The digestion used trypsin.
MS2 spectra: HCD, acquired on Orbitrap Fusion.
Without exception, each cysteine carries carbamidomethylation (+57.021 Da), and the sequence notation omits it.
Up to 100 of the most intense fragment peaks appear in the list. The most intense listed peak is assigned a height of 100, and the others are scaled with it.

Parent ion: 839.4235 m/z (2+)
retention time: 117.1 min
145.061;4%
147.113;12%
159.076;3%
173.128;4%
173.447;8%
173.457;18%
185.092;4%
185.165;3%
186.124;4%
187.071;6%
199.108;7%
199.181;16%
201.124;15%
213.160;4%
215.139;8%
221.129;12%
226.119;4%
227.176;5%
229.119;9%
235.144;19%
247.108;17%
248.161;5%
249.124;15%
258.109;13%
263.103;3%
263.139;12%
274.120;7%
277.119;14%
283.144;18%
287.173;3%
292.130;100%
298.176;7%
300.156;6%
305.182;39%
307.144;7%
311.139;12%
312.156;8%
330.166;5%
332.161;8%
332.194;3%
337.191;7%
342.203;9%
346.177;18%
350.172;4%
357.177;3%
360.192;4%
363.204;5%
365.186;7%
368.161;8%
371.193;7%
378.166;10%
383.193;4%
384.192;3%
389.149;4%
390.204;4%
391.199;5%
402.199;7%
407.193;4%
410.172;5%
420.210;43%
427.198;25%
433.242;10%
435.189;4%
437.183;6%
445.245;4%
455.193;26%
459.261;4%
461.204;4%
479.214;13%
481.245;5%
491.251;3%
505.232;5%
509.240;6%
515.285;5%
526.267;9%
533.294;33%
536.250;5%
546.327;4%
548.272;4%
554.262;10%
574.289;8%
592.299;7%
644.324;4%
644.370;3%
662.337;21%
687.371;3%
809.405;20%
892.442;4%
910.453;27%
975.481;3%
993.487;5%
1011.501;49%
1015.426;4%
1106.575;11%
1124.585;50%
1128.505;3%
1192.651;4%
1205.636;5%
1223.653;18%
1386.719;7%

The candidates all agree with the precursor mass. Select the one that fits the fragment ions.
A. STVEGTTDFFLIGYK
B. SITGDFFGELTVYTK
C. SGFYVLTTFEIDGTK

SGFYVLTTFEIDGTK (C).

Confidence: 99%
Identified fragments:
147.113  y1
248.161  y2
305.182  y3
420.210  y4
533.294  y5
662.337  y6
809.405  y7
910.453  y8
1011.501  y9
1124.585  y10
1223.653  y11
1386.719  y12
145.061  b2
292.130  b3
455.193  b4
554.262  b5
287.173  y3-H2O
402.199  y4-H2O
515.285  y5-H2O
644.324  y6-H2O
892.442  y8-H2O
993.487  y9-H2O
1106.575  y10-H2O
1205.636  y11-H2O
274.120  b3-H2O
437.183  b4-H2O
536.250  b5-H2O
427.198  a4
526.267  a5
159.076  int. GT
185.165  int. VL-CO
201.124  int. ID-CO
213.160  int. VL
215.139  int. LT
221.129  int. TF-CO
229.119  int. ID
235.144  int. YV-CO
249.124  int. TF
263.139  int. YV
277.119  int. FE
283.144  int. FY-CO
311.139  int. FY
332.161  int. TTF-H2O
350.172  int. TTF
368.161  int. GFY
378.166  int. TFE
390.204  int. FEI
479.214  int. TTFE
491.251  int. TFEI
505.232  int. FEID